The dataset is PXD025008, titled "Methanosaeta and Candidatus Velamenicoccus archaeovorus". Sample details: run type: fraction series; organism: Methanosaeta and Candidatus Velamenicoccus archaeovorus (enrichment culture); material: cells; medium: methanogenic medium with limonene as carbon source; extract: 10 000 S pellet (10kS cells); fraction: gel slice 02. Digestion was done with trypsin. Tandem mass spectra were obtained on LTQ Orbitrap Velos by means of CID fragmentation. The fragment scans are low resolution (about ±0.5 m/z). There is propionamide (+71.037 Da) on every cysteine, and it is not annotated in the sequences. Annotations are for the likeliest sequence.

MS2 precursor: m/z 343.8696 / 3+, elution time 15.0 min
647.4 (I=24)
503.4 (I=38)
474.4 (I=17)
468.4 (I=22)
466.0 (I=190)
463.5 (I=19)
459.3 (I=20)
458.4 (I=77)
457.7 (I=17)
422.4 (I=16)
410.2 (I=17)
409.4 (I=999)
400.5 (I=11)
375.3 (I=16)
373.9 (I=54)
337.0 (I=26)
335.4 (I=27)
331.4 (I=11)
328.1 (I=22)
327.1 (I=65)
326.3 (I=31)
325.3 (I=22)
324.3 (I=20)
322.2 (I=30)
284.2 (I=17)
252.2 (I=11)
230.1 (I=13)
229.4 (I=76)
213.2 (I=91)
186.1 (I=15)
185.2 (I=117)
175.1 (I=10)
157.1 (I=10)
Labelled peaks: 185.2 -> a2 | 213.2 -> b2 | 373.9 -> y7(2+) | 409.4 -> y8(2+) | 458.4 -> y4-NH3 | 459.3 -> y4-NH3+i | 466.0 -> y9(2+) | 647.4 -> y6
Putative IDs:
1. VLAVGDEAKK	90%
PTMs: none
Theoretical neutral mass: 1028.5866 Da
Bond coverage: 4 of 9
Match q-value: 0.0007
Residues the ladder does not order: G5-K10